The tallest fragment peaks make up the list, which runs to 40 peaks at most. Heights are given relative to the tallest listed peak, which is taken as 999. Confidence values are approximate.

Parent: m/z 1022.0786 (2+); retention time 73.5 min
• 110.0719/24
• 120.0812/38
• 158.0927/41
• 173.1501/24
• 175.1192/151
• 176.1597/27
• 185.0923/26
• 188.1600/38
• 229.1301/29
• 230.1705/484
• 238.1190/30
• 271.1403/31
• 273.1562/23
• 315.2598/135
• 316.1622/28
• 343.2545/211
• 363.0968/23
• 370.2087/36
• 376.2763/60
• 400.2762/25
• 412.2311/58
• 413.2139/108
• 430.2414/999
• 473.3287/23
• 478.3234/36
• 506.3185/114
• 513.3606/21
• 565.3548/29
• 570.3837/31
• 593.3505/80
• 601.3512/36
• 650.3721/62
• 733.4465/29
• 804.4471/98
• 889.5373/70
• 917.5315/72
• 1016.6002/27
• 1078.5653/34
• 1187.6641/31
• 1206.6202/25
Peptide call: [+229.1629]-LYSGPGIVGNVLVDPSAR, 99%
Elemental formula: C89[13C]4H152N23[15N]O27
Precursor mass error: +3.1 ppm
Protein's organism: Mus musculus
Measured neutral mass: 2042.143 Da
Ions assigned:
• 110.0719/24 (?)
• 120.0812/38 (?)
• 158.0927/41 (y1-NH3)
• 173.1501/24 (?)
• 175.1192/151 (y1)
• 176.1597/27 (?)
• 185.0923/26 (internal-PS)
• 188.1600/38 (?)
• 229.1301/29 (y2-NH3)
• 230.1705/484 (tag ion)
• 238.1190/30 (?)
• 271.1403/31 (internal-VGN)
• 273.1562/23 (?)
• 315.2598/135 (a1)
• 316.1622/28 (y3-NH3)
• 343.2545/211 (b1)
• 363.0968/23 (?)
• 370.2087/36 (internal-VGNV)
• 376.2763/60 (?)
• 400.2762/25 (?)
• 412.2311/58 (y4-H2O)
• 413.2139/108 (y4-NH3)
• 430.2414/999 (y4)
• 473.3287/23 (?)
• 478.3234/36 (a2)
• 506.3185/114 (b2)
• 513.3606/21 (?)
• 565.3548/29 (a3)
• 570.3837/31 (?)
• 593.3505/80 (b3)
• 601.3512/36 (?)
• 650.3721/62 (b4)
• 733.4465/29 (?)
• 804.4471/98 (b6)
• 889.5373/70 (a7)
• 917.5315/72 (b7)
• 1016.6002/27 (b8)
• 1078.5653/34 (?)
• 1187.6641/31 (b10)
• 1206.6202/25 (?)

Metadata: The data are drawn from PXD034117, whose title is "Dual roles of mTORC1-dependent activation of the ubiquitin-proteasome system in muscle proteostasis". Source organism: Mus musculus. Enzyme: trypsin. Which instrument? Q Exactive HF.